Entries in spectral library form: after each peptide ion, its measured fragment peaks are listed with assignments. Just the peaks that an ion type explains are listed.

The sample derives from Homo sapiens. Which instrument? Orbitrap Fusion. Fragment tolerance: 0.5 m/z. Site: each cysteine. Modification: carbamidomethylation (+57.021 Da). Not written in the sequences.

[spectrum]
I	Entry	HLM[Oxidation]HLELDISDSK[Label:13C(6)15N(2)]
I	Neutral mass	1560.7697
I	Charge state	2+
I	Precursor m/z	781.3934
| mz | intensity | annotation |
| ----- | ----- | ----- |
| 137.14 | 85 | y1-H2O |
| 155.02 | 52 | y1 |
| 223.14 | 82 | a2 |
| 242.13 | 74 | y2 |
| 251.13 | 100 | b2 |
| 340.18 | 24 | y3-NH3 |
| 357.14 | 37 | y3 |
| 398.21 | 22 | b3 |
| 444.18 | 41 | y4 |
| 557.26 | 40 | y5 |
| 648.33 | 19 | b5 |
| 672.31 | 30 | y6 |
| 772.42 | 25 | parent-H2O(2+) |
| 777.34 | 20 | b6 |
| 785.35 | 19 | y7 |
| 914.42 | 36 | y8 |
| 1005.46 | 38 | b8 |
| 1006.35 | 24 | b8 M+1 |
| 1027.45 | 22 | y9 |
| 1164.51 | 34 | y10 |
| 1165.65 | 23 | y10 M+1 |
| 1311.56 | 22 | y11 |
Probability: 0.99

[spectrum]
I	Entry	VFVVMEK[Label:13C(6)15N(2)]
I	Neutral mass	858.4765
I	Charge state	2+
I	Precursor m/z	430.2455
| mz | intensity | annotation |
| ----- | ----- | ----- |
| 104.10 | 11 | immonium M |
| 120.12 | 100 | immonium F |
| 137.12 | 40 | y1-H2O |
| 155.08 | 35 | y1 |
| 219.15 | 52 | a2 |
| 229.11 | 4 | b2-H2O |
| 247.13 | 29 | b2 |
| 266.12 | 22 | y2-H2O |
| 284.14 | 22 | y2 |
| 346.18 | 12 | b3 |
| 415.19 | 36 | y3 |
| 416.12 | 6 | y3 M+1 |
| 514.28 | 21 | y4 |
| 515.23 | 4 | y4 M+1 |
| 613.29 | 17 | y5 |
| 614.26 | 6 | y5 M+1 |
| 760.36 | 8 | y6 |
| 761.37 | 4 | y6 M+1 |
Probability: 0.99

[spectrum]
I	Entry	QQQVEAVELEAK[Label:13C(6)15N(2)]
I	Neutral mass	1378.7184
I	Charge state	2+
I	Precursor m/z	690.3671
| mz | intensity | annotation |
| ----- | ----- | ----- |
| 137.06 | 45 | y1-H2O |
| 155.02 | 30 | y1 |
| 226.14 | 66 | y2 |
| 229.08 | 20 | a2 |
| 239.08 | 41 | b2-H2O |
| 240.01 | 80 | b2-NH3 |
| 257.07 | 37 | b2 |
| 337.19 | 26 | y3-H2O |
| 355.24 | 33 | y3 |
| 367.15 | 24 | b3-H2O |
| 368.13 | 100 | b3-NH3 |
| 369.17 | 19 | b3-NH3 M+1 |
| 385.23 | 15 | b3 |
| 466.14 | 13 | b4-H2O |
| 467.13 | 22 | b4-NH3 |
| 468.24 | 49 | y4 |
| 579.26 | 19 | y5-H2O |
| 595.34 | 15 | b5-H2O |
| 597.29 | 35 | y5 |
| 598.25 | 18 | y5 M+1 |
| 666.32 | 23 | b6-H2O |
| 681.52 | 72 | parent-H2O(2+) |
| 696.35 | 27 | y6 |
| 765.34 | 20 | b7-H2O |
| 767.47 | 54 | y7 |
| 768.38 | 12 | y7 M+1 |
| 894.40 | 30 | b8-H2O |
| 896.45 | 72 | y8 |
| 897.42 | 39 | y8 M+1 |
| 995.46 | 36 | y9 |
| 996.44 | 22 | y9 M+1 |
| 1007.48 | 16 | b9-H2O |
| 1106.54 | 14 | y10-NH3 |
| 1123.50 | 23 | y10 |
| 1124.58 | 15 | y10 M+1 |
Probability: 0.99